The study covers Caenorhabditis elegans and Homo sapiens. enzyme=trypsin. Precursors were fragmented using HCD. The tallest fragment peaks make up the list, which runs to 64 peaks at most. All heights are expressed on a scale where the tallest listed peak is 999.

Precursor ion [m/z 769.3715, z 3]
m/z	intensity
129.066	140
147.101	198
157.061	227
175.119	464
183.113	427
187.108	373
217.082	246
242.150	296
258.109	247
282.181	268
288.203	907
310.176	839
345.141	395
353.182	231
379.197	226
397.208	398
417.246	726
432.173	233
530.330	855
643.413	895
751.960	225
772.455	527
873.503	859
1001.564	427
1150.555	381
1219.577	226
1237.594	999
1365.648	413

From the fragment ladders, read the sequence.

The precursor appears at m/z 769.3715 with charge 3+; its neutral mass is 2305.093 Da.

y series, C-terminal residue first, counted from water plus a proton (19.018):
y1 175.119: +156.101 = R
y2 288.203: +113.084 = L/I
y3 417.246: +129.043 = E
y4 530.330: +113.084 = L/I
y5 643.413: +113.083 = L/I
y6 772.455: +129.042 = E
y7 873.503: +101.048 = T
y8 1001.564: +128.061 = Q
y9 1150.555: +148.991 = C(+45.99)
y10 1237.594: +87.039 = S
y11 1365.648: +128.054 = Q
What remains between the final y ion and the whole peptide (MH+)? 940.45 = an unassigned stretch

Take a proton (1.007) as the start and read the b series from the N-terminus:
b? 310.176: +309.169 = an unassigned stretch
b? 397.208: +87.032 = S

The complement of y 1365.648 lies 544.25 from b 397.208: an unassigned stretch

That gives <309.169>S<544.25>QSC[Methylthio]QTELLELR; these steps do not settle the rest. I and L are not distinguished.

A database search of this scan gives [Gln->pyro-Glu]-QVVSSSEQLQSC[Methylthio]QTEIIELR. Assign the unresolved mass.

- [Gln->pyro-Glu]-QVV: calculated 309.169, observed 309.169
- SSEQL: calculated 544.249, observed 544.25
Its calculated mass is 2305.093 Da, and the precursor gives 2305.093.

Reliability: almost certain, 99%
Annotated peaks:
| m/z | ion |
|---|---|
| 175.119 | y1 |
| 183.113 | a2 |
| 187.108 | int VS |
| 217.082 | int SE |
| 242.150 | int QL |
| 258.109 | int EQ |
| 282.181 | a3 |
| 288.203 | y2 |
| 310.176 | b3 |
| 345.141 | int SEQ |
| 379.197 | b4-H2O |
| 397.208 | b4 |
| 417.246 | y3 |
| 432.173 | int SSEQ |
| 530.330 | y4 |
| 643.413 | y5 |
| 772.455 | y6 |
| 873.503 | y7 |
| 1001.564 | y8 |
| 1150.555 | y9 |
| 1219.577 | y10-H2O |
| 1237.594 | y10 |
| 1365.648 | y11 |